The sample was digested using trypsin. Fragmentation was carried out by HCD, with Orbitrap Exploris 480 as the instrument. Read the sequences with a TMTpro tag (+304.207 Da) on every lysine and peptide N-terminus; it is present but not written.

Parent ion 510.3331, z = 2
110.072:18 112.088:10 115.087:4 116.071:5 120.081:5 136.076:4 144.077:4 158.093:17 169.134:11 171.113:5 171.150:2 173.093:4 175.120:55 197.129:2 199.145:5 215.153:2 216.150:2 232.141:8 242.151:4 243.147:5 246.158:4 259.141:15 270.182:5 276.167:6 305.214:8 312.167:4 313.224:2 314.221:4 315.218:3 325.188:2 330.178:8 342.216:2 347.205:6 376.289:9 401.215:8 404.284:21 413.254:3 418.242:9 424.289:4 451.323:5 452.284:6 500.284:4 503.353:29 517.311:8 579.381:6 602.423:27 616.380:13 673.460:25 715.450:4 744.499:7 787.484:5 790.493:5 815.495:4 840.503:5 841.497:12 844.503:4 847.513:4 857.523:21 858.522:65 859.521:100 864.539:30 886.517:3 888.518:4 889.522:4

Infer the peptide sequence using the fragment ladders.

In neutral form, the 2+ precursor at m/z 510.3331 has a mass of 1018.652 Da.

y series, C-terminal residue first, counted from water plus a proton (19.018):
y1 175.120: +156.102 = R
y2 276.167: +101.047 = T
y3 347.205: +71.038 = A
y4 418.242: +71.037 = A
y5 517.311: +99.069 = V
y6 616.380: +99.069 = V
Whole peptide (MH+) minus the last y ion: 403.28 = V with the terminal +304.21

For the b series, read from the N-terminus and start from a proton (1.007):
b1 404.284: +403.277 = V with the terminal +304.21
b2 503.353: +99.069 = V
b3 602.423: +99.070 = V
b4 673.460: +71.037 = A
b5 744.499: +71.039 = A
Delta (MH+ - H2O - last b): 257.15 = possibly R + T

Record: peptide VVVAATR, matched; mass 1018.646 Da, calculated.

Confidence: very strong, 99%
Peak assignments: 175.12 is y1, 503.35 is b2, 602.42 is b3, 673.46 is b4, 404.28 is b1, 158.09 is y1-NH3, 259.14 is y2-NH3, 616.38 is y6, 112.09 is imm. R-NH3, 376.29 is a1, 418.24 is y4, 401.22 is y4-NH3, 330.18 is y3-NH3, 517.31 is y5, 305.21 is whole tag, 744.50 is b5, 276.17 is y2, 347.21 is y3, 270.18 is internal VVA, 242.15 is internal VAA, 500.28 is y5-NH3